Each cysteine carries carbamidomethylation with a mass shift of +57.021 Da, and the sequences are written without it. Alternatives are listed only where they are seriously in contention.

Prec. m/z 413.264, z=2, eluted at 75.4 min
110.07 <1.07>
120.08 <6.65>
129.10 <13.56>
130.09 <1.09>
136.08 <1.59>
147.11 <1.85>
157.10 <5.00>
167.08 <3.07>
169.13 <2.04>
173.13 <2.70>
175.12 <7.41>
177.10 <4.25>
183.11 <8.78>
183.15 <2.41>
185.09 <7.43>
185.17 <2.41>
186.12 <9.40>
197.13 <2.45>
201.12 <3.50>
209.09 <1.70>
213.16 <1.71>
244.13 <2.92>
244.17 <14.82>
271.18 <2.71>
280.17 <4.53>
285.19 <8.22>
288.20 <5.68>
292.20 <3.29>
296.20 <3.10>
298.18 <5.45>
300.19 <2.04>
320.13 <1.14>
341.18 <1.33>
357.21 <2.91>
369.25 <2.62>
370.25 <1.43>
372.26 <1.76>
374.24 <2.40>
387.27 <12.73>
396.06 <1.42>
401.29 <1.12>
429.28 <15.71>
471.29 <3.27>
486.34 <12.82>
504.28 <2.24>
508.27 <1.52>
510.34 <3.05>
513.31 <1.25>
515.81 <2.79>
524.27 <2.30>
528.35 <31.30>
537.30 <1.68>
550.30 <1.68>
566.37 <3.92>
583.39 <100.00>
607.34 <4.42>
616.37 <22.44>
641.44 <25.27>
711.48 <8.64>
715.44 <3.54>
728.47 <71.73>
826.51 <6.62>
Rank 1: PSIVGKPK [near certain, 99%]
Modifications: none
Calculated monoisotopic mass: 824.5120 Da
Explained intensity: 43%
Bond coverage: 7 of 7
From protein: Actin (ACT1, P53476)
Termini: one end was not made by the enzyme
Order not shown by the fragments: none
Ions assigned:
110.07 <1.07> <?>
120.08 <6.65> <?>
129.10 <13.56> <y1-H2O>
130.09 <1.09> <y1-NH3>
136.08 <1.59> <?>
147.11 <1.85> <y1>
157.10 <5.00> <a2>
167.08 <3.07> <b2-H2O>
169.13 <2.04> <?>
173.13 <2.70> <?>
175.12 <7.41> <?>
177.10 <4.25> <?>
183.11 <8.78> <?>
183.15 <2.41> <?>
185.09 <7.43> <b2>
185.17 <2.41> <?>
186.12 <9.40> <?>
197.13 <2.45> <?>
201.12 <3.50> <?>
209.09 <1.70> <?>
213.16 <1.71> <?>
244.13 <2.92> <?>
244.17 <14.82> <y2>
271.18 <2.71> <?>
280.17 <4.53> <b3-H2O>
285.19 <8.22> <VGK internal>
288.20 <5.68> <?>
292.20 <3.29> <?>
296.20 <3.10> <?>
298.18 <5.45> <b3>
300.19 <2.04> <SIV internal>
320.13 <1.14> <?>
341.18 <1.33> <?>
357.21 <2.91> <SIVG internal>
369.25 <2.62> <?>
370.25 <1.43> <?>
372.26 <1.76> <y3>
374.24 <2.40> <?>
387.27 <12.73> <?>
396.06 <1.42> <?>
401.29 <1.12> <?>
429.28 <15.71> <y4>
471.29 <3.27> <?>
486.34 <12.82> <?>
504.28 <2.24> <?>
508.27 <1.52> <?>
510.34 <3.05> <?>
513.31 <1.25> <?>
515.81 <2.79> <?>
524.27 <2.30> <?>
528.35 <31.30> <y5>
537.30 <1.68> <?>
550.30 <1.68> <?>
566.37 <3.92> <?>
583.39 <100.00> <?>
607.34 <4.42> <?>
616.37 <22.44> <?>
641.44 <25.27> <y6>
711.48 <8.64> <?>
715.44 <3.54> <?>
728.47 <71.73> <y7>
826.51 <6.62> <?>

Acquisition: The study covers Homo sapiens and Toxoplasma gondii RH. Sample conditions: strain: RH AP2XII-1 mAID / AP2XI-2 mAID; material: infected human foreskin fibroblast cells; genotype: AP2XII-1 and AP2XI-2 conditional double knockdown (auxin-inducible degron); treatment: indole-3-acetic acid (AP2 depletion); time: 48 h; medium: DMEM with 10% fetal bovine serum. Digestion: trypsin. For these measurements the instrument was Q Exactive HF.